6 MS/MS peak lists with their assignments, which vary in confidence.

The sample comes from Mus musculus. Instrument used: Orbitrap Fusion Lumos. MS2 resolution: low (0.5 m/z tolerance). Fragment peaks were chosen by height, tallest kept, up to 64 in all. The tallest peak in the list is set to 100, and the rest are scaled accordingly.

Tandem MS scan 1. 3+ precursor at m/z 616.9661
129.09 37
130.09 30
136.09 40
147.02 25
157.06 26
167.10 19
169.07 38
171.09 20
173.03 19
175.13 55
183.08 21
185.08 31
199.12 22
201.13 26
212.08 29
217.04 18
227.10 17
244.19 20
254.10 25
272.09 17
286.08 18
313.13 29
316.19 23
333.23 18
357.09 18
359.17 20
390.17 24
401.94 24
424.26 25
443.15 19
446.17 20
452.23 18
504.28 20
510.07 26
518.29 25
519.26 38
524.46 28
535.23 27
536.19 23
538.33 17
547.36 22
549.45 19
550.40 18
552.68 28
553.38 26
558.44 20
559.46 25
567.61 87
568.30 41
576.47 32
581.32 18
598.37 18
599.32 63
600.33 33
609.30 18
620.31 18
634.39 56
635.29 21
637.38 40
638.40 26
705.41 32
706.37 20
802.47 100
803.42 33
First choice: SPSLGNVPNT[+79.9663]PASTISAR
Match probability: 0.90
Lower-ranked matches: SPS[+79.9663]LGNVPNTPASTISAR, 0.05
Mods: phosphorylation on T10 | Calculated mass: 1847.8779 Da | Bonds covered: 10 of 17 | Protein: Centrosomal protein of 170 kDa protein B (Cep170b, Q80U49) | Organism: Mus musculus | Measured neutral mass: 1847.876 Da | Order taken from the database: S1-P2, L4-P8, N9-T10, S16-A17
Ions assigned, assuming the first: 157.06 is a2 or y1-18, 167.10 is b2-18 or y3^2, 175.13 is y1, 185.08 is b2, 244.19 is a3, 254.10 is b3-18, 272.09 is b3, 316.19 is y3-17, 333.23 is y3, 401.94 is y8^2, 424.26 is b5-18, 446.17 is y4, 524.46 is b10^2, 538.33 is b6-18, 547.36 is y5, 549.45 is y10^2, 559.46 is b12-98^2, 599.32 is b12-18^2, 634.39 is y6, 635.29 is y6 M+1, 637.38 is b7-18, 705.41 is y7, 802.47 is y8, 803.42 is y8 M+1

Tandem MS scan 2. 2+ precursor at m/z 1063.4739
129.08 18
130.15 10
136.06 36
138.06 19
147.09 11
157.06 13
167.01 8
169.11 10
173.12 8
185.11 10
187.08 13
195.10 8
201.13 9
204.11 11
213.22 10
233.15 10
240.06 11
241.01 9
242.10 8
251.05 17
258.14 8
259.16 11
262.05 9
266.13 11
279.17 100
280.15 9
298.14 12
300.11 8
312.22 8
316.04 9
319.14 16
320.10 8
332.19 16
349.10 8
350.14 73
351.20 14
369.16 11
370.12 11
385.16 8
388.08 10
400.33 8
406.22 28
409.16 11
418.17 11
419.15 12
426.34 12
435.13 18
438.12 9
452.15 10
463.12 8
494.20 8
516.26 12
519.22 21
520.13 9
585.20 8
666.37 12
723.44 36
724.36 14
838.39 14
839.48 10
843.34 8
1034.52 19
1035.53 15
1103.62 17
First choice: YDAIFDSLS[+79.9663]PVDGFLSGDK
Match probability: 0.90
Lower-ranked matches: YDAIFDS[+79.9663]LSPVDGFLSGDK, 0.05
Mods: phosphorylation on S9 | Calculated mass: 2124.9293 Da | Bonds covered: 12 of 18 | Protein: Epidermal growth factor receptor substrate 15 (Eps15, P42567) | Organism: Mus musculus | Measured neutral mass: 2124.933 Da | Order taken from the database: Y1-D2, F5-S9, P10-V11
Ions assigned, assuming the first: 129.08 is y1-18, 147.09 is y1, 251.05 is a2, 262.05 is y2, 279.17 is b2, 319.14 is y3, 332.19 is b3-18, 350.14 is b3, 351.20 is b3 M+1, 406.22 is y4, 435.13 is a4, 463.12 is b4, 519.22 is y5, 520.13 is y5 M+1, 666.37 is y6, 723.44 is y7, 724.36 is y7 M+1, 838.39 is y8, 839.48 is y8 M+1, 1034.52 is y10, 1035.53 is y10 M+1, 1103.62 is y11-98

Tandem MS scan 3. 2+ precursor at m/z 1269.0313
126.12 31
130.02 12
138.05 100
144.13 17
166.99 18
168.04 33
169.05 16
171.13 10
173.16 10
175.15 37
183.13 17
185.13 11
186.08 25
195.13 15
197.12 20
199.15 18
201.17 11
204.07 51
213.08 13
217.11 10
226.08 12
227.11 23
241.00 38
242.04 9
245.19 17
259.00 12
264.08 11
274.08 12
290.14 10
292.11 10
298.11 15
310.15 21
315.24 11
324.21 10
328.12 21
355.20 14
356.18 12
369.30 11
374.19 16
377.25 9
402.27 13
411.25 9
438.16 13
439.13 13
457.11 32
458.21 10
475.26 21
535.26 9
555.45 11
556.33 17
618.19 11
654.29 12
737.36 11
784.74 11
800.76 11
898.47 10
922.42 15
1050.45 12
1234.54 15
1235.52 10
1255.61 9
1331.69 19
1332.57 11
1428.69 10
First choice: [+42.0106]-SEDTVPEAAS[+79.9663]PPPSQGQHYFDR
Match probability: 0.98
Mods: acetylation on the N-terminus and phosphorylation on S10 | Calculated mass: 2536.0544 Da | Bonds covered: 12 of 21 | Protein: Beta-adducin (Add2, Q9QYB8) | Organism: Mus musculus | Measured neutral mass: 2536.048 Da | Order taken from the database: V5-S10, P13-S14, G16-Q17, H18-F20
Ions assigned: 130.02 is b1, 175.15 is y1, 241.00 is b2-18, 259.00 is b2, 290.14 is y2, 374.19 is b3, 457.11 is b4-18, 458.21 is b4-18 M+1, 475.26 is b4, 556.33 is b5-18, 737.36 is y5, 922.42 is y7, 1050.45 is y8, 1234.54 is y10, 1235.52 is y10 M+1, 1331.69 is y11, 1332.57 is y11 M+1, 1428.69 is y12

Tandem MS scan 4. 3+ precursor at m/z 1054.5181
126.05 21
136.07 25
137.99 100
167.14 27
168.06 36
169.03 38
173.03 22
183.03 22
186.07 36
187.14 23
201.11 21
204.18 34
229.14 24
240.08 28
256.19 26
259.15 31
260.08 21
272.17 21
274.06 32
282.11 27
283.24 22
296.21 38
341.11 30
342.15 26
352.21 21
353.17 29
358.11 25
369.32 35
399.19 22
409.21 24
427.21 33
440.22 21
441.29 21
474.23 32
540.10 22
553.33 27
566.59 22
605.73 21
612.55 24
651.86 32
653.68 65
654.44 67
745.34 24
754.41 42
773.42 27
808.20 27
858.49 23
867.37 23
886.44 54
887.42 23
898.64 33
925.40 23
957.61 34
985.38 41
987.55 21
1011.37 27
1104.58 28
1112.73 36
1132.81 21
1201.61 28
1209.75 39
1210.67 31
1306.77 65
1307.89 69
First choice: unidentified
Measured neutral mass: 3160.532 Da

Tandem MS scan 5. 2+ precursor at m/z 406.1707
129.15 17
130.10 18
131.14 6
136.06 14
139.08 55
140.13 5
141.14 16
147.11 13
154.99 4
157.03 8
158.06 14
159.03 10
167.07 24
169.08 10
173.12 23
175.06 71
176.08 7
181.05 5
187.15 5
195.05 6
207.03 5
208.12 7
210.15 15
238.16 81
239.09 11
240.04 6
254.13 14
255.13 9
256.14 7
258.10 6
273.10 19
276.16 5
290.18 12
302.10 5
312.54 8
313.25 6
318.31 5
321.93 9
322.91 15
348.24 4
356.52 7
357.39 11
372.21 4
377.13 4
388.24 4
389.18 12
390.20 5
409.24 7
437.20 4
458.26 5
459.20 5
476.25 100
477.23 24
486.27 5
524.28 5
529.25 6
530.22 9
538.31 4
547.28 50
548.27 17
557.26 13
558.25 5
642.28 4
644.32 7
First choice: S[+79.9663]PASVDR
Match probability: 0.99
Mods: phosphorylation on S1 | Calculated mass: 810.3273 Da | Bonds covered: 6 of 6 | Protein: Serine/arginine-rich splicing factor 5 (Srsf5, O35326) | Organism: Mus musculus | Measured neutral mass: 810.327 Da | Order taken from the database: none
Ions assigned: 158.06 is y1-17, 167.07 is b2-98, 175.06 is y1, 238.16 is b3-98, 273.10 is y2-17, 290.18 is y2, 322.91 is y6^2, 357.39 is precursor-98^2, 372.21 is y3-17, 389.18 is y3, 458.26 is y4-18, 459.20 is y4-17, 476.25 is y4, 477.23 is y4 M+1, 529.25 is y5-18, 530.22 is y5-17, 547.28 is y5, 548.27 is y5 M+1, 644.32 is y6

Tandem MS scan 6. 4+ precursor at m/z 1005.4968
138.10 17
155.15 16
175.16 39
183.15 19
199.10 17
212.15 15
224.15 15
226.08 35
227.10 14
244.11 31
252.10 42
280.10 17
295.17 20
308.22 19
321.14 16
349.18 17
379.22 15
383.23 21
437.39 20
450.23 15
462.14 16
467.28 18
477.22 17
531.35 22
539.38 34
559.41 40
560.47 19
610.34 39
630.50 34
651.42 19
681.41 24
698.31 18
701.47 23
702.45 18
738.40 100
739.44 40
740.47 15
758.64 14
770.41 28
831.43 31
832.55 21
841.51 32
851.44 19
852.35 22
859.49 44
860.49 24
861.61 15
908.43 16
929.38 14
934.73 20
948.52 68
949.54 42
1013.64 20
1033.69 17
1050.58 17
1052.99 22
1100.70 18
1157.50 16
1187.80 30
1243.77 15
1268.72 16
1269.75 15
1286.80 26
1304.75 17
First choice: no confident match
Measured neutral mass: 4017.958 Da